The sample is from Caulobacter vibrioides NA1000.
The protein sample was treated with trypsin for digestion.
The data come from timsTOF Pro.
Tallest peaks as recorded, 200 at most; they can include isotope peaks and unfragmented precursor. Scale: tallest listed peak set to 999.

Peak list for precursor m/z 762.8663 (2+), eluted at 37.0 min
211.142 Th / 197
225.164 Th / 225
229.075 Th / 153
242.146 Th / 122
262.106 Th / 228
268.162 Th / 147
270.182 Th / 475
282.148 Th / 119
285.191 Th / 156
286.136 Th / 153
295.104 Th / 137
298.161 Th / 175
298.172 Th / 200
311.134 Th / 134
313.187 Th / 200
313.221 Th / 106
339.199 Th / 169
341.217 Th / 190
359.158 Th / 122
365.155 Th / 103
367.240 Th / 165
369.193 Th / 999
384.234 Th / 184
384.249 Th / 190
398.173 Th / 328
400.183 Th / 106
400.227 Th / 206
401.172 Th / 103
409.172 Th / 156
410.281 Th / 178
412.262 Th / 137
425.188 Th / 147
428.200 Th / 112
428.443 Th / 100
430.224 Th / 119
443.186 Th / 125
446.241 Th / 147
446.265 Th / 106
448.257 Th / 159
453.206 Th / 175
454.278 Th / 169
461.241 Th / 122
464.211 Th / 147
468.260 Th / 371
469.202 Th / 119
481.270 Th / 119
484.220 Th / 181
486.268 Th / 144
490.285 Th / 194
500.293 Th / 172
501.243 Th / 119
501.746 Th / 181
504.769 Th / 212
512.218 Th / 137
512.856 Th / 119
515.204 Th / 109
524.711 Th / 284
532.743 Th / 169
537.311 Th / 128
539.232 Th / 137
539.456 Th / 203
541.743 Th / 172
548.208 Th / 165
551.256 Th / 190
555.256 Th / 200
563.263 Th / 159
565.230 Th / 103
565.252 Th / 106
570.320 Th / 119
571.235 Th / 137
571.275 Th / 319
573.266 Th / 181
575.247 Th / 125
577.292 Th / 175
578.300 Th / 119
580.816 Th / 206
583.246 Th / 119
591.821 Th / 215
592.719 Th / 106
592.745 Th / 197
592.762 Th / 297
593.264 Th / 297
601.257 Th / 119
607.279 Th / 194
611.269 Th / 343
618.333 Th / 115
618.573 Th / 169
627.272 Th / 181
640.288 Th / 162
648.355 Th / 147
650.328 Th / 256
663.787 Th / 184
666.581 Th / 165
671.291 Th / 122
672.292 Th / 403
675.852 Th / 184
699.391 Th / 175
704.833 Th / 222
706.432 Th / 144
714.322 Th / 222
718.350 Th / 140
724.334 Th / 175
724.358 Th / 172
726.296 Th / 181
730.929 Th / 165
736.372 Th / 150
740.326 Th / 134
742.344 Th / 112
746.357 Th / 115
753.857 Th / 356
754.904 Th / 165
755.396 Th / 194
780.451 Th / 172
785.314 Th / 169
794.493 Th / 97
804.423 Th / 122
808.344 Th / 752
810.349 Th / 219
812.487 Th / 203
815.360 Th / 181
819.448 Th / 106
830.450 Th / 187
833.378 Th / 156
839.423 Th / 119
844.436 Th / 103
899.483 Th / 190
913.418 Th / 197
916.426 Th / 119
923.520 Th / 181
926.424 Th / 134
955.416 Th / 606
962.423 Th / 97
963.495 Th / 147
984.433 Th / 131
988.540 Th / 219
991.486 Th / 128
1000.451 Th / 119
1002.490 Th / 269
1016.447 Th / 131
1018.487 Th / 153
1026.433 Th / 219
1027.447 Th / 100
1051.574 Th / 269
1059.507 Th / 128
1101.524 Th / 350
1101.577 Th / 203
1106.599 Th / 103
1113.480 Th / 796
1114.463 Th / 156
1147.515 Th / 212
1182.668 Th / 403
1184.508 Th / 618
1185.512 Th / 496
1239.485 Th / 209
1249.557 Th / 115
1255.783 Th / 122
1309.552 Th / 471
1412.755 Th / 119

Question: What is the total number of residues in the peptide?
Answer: Residue count: 14.

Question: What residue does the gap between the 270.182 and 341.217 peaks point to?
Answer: The gap amounts to 71.035; the matching residue is alanine (A) at residue mass 71.037.

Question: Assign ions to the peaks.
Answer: 563.263 y4, 808.344 y6 +NM, 955.416 y7 +F, 1026.433 y8 +A, 1113.480 y9 +S, 1184.508 y10 +A, 592.762 y10++, 663.787 y12++ +AA, 270.182 b3 +VVA, 341.217 b4 +A, 412.262 b5 +A, 570.320 b7 +SA, 469.202 y7-H2O++, 1309.552 y12-NH3, 704.833 y13-NH3++, 481.270 b6-H2O, 699.391 b8-H2O, 313.221 a4, 753.857 precursor-H2O++, 313.187 VAAA internal, 593.264 y10++ 13C, 1185.512 y10 13C

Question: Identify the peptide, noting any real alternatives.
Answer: VVAAASAFNMMQER
Confidence: high

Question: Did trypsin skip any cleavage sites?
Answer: The peptide contains none.